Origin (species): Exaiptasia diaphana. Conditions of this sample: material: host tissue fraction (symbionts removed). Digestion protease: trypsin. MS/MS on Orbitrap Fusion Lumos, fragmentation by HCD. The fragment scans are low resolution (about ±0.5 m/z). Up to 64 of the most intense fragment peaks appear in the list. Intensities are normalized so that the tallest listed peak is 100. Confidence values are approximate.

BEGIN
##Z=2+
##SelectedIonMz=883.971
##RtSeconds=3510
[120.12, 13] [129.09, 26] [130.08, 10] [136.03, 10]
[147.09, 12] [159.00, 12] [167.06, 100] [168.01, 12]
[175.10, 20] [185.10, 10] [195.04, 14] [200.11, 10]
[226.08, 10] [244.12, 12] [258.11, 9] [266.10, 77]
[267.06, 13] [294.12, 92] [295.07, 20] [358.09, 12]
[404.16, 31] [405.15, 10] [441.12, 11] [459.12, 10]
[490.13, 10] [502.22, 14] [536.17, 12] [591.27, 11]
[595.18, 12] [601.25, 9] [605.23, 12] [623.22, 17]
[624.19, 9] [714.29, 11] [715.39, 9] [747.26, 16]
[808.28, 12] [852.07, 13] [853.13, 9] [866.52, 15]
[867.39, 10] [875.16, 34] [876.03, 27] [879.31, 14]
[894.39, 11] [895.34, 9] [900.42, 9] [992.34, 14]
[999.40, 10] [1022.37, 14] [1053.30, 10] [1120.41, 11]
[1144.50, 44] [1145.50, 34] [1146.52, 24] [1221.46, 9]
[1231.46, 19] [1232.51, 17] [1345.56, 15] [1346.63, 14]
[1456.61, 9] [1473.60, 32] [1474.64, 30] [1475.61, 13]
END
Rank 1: H(cam)VQNSPFSVLVQAQR
Reliability: likely, 65%
Alternative assignments: (cam)-HVQNSPFSVLVQAQR, long shot, 20%
Peak identities (top candidate): 120.12 -> imm F, 167.06 -> a1, 175.10 -> y1, 266.10 -> a2, 294.12 -> b2, 404.16 -> b3-H2O, 502.22 -> y4, 536.17 -> b4, 595.18 -> a5, 601.25 -> y5, 605.23 -> b5-H2O, 623.22 -> b5, 624.19 -> b5 isotope, 714.29 -> y6, 875.16 -> p-H2O++, 900.42 -> y8, 1053.30 -> b9, 1144.50 -> y10, 1145.50 -> y10 isotope, 1231.46 -> y11, 1232.51 -> y11 isotope, 1345.56 -> y12, 1346.63 -> y12 isotope, 1456.61 -> y13-NH3, 1473.60 -> y13, 1474.64 -> y13 isotope